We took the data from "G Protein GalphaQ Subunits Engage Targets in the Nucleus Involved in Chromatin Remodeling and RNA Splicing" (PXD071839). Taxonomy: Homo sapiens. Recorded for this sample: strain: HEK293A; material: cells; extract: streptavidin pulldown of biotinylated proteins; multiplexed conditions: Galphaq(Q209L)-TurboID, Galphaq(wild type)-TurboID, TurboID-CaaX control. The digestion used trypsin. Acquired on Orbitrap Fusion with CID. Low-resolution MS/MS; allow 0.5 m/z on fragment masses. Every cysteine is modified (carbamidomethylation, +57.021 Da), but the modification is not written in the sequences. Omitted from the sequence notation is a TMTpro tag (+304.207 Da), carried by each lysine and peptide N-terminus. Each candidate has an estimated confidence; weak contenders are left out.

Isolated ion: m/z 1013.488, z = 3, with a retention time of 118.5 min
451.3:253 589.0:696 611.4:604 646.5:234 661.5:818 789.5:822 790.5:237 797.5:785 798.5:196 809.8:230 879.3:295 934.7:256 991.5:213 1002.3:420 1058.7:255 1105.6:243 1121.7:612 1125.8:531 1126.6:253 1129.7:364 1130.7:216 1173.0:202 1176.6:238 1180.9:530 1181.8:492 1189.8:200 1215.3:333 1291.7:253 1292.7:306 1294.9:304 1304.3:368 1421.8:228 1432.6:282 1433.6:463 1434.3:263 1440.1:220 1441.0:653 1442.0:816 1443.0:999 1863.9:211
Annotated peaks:
- y1, 451.3
- y7^2, 589.0
- y2, 611.4
- y8^2, 646.5
- b3, 661.5
- b4, 789.5
- b4 isotope, 790.5
- y3, 797.5
- y3 isotope, 798.5
- y10^2, 809.8
- y4, 934.7
- b7, 1058.7
- y6, 1105.6
- b17^2, 1121.7
- y16^2, 1125.8
- b8, 1129.7
- b8 isotope, 1130.7
- y7, 1176.6
- y17^2, 1189.8
- y8, 1291.7
- b9, 1292.7
- b19^2, 1294.9
- b10, 1421.8
Candidate: QLDQPTAAYEYYDAGNHWCK
Match confidence: 99%
Chemical formula: C124[13C]14H198N30[15N]4O41S | Explained intensity: 56% | Bonds covered: 13 of 19 | Protein match: Zinc finger protein 318 (ZNF318, Q5VUA4) | Precursor neutral mass: 3037.442 Da | Residues whose order the peaks leave open: Q1-D3, P5-A7, G15-N16